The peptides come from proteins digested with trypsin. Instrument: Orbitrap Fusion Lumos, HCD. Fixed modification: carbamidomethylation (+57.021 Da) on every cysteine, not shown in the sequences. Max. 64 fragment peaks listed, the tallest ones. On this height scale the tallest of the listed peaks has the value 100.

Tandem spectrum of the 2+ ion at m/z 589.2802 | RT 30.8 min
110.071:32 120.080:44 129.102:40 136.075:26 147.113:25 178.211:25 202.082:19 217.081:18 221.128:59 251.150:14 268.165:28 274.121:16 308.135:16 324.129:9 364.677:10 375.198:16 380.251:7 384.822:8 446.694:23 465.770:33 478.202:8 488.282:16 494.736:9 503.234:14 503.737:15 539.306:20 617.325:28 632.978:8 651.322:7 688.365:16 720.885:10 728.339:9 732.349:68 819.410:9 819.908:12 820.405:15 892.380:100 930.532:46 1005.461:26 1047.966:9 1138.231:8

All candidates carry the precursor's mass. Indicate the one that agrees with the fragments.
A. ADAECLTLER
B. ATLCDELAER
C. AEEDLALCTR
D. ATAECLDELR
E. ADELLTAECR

B = ATLCDELAER. b and y ions matched in the spectrum: 0 for A, 8 for B, 0 for C, 2 for D and 0 for E.

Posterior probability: 99%
Assigned peaks: [(892.380, "y7"), (732.349, "y6"), (268.165, "b3-18"), (617.325, "y5"), (1005.461, "y8"), (446.694, "y7^2"), (488.282, "y4"), (375.198, "y3"), (503.737, "y8^2 iso1"), (503.234, "y8^2")]